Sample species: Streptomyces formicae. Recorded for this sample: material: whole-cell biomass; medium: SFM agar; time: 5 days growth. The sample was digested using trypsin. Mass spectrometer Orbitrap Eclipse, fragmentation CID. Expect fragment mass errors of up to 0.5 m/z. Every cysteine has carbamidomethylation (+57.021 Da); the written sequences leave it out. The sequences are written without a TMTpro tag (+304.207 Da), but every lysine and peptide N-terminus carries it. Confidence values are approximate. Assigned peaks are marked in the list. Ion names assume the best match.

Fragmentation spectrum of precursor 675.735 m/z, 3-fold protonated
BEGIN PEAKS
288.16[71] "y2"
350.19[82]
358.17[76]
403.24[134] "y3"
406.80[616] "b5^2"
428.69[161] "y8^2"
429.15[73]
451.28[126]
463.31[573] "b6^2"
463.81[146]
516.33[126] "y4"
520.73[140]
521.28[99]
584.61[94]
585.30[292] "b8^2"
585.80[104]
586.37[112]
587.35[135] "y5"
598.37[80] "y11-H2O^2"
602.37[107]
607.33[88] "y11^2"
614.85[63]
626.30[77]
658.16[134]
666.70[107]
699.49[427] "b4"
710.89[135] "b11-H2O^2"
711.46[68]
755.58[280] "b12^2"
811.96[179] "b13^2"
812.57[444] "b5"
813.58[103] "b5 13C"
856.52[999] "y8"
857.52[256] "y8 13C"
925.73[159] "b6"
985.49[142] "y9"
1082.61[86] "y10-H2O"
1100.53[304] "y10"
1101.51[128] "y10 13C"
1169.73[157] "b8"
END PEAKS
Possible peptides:
#1 APLLLLDEPTAALDLR (almost certain)
Chemical formula: C86[13C]7H158N20[15N]2O27
Monoisotopic mass: 2024.1842 Da
Matched intensity: 79%
Protein: Heme ABC transporter, ATPase component HmuV (KY5_2272, A0A291Q674)
Organism: Streptomyces formicae